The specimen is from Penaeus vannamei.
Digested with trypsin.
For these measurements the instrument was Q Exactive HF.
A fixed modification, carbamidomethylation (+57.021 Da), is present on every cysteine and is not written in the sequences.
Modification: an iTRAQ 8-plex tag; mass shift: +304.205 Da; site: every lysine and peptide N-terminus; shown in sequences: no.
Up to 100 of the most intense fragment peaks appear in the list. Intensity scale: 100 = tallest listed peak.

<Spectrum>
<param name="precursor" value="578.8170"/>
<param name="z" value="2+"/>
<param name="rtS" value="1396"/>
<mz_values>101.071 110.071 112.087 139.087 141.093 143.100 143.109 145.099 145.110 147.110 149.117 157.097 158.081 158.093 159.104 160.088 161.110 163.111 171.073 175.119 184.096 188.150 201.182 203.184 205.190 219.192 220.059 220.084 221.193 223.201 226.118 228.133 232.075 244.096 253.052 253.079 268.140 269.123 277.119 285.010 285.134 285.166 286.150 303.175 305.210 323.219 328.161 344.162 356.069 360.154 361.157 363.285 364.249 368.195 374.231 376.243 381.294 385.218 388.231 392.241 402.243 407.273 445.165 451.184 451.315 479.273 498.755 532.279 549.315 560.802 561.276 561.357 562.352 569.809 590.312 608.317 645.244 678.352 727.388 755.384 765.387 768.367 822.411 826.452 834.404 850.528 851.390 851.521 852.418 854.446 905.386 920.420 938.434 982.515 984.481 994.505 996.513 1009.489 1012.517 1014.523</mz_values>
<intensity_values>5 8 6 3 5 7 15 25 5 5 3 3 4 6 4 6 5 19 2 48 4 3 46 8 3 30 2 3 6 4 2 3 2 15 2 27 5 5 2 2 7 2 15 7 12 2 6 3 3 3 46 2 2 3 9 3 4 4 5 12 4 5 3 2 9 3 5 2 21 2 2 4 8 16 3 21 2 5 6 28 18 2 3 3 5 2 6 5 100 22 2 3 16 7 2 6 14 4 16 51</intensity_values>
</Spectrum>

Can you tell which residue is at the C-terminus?
Arginine, R.

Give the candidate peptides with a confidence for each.
SSEFVQR, firm

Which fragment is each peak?
101.071 is Imm-Q, 112.087 is Imm-R-NH3, 158.093 is y1-NH3, 175.119 is y1, 285.166 is y2-H2O, 286.150 is y2-NH3, 303.175 is y2, 305.210 is tag ion, 364.249 is a1, 385.218 is y3-NH3, 392.241 is b1, 402.243 is y3, 479.273 is b2, 532.279 is y4-NH3, 549.315 is y4, 569.809 is precursor-H2O 2+, 590.312 is b3-H2O, 608.317 is b3, 678.352 is y5, 727.388 is a4, 755.384 is b4, 765.387 is y6, 826.452 is a5, 854.446 is b5, 982.515 is b6